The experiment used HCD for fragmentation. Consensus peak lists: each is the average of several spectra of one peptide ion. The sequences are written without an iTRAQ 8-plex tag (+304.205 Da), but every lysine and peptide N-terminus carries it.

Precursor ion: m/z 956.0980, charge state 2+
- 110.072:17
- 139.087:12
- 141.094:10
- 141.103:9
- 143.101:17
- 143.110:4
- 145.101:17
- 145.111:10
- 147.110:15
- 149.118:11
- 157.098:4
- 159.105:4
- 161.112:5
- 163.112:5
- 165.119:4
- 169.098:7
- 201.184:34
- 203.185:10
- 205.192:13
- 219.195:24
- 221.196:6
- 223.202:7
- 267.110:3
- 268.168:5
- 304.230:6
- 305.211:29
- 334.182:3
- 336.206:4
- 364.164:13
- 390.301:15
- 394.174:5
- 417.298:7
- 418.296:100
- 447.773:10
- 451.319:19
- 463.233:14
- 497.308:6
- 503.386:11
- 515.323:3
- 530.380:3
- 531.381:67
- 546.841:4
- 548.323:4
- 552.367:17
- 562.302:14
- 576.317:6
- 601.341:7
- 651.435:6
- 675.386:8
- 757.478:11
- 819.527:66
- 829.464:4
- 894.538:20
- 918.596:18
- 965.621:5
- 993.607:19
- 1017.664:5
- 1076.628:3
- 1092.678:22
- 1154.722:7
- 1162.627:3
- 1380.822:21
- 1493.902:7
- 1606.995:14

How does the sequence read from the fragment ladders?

Taking the precursor at m/z 956.0980 with its charge of 2+, we get a neutral mass of 1910.181 Da.

We read the y series from the C-terminus, starting from water plus a proton (19.018):
y1 451.319: +432.301 = K(+304.21)
y2 552.367: +101.048 = T
y3 651.435: +99.068 = V
y5 819.527: +168.092 = possibly A + P
y6 918.596: +99.069 = V
y7 1017.664: +99.068 = V
y8 1154.722: +137.058 = H
y10 1380.822: +226.100 = possibly E + P
y11 1493.902: +113.080 = L/I
End of the y ladder to MH+: 417.29 = L/I with the terminal +304.21

b ladder, read from the N-terminal end, beginning with a proton (1.007):
b1 418.296: +417.289 = L/I with the terminal +304.21
b2 531.381: +113.085 = L/I
b4 757.478: +226.097 = possibly E + P
b5 894.538: +137.060 = H
b6 993.607: +99.069 = V
b7 1092.678: +99.071 = V

That gives LL[gap 226.097]HVV[gap 168.092]VTK; these steps do not settle the rest. L stands for leucine or isoleucine, which have the same mass.

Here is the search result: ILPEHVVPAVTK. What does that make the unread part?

- PE: calculated 226.095, observed 226.097
- PA: calculated 168.090, observed 168.092
The whole peptide comes to 1910.181 Da, against 1910.181 measured.

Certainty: near certain, 99%
Fragment matches: y1 at 451.32; y2 at 552.37; y3 at 651.44; y5 at 819.53; y6 at 918.60; y7 at 1017.66; y8 at 1154.72; y10 at 1380.82; y11 at 1493.90; b1 at 418.30; b2 at 531.38; b4 at 757.48; b5 at 894.54; b6 at 993.61; b6++ at 497.31; b7 at 1092.68; b7++ at 546.84; a1 at 390.30; a2 at 503.39; a6 at 965.62; internal PA-CO at 141.10; internal PA at 169.10; internal EH at 267.11; internal VPA at 268.17; internal HVV at 336.21; internal PEH at 364.16; internal PEHV at 463.23; internal PEHVV at 562.30; immonium H at 110.07; cleaved tag at 305.21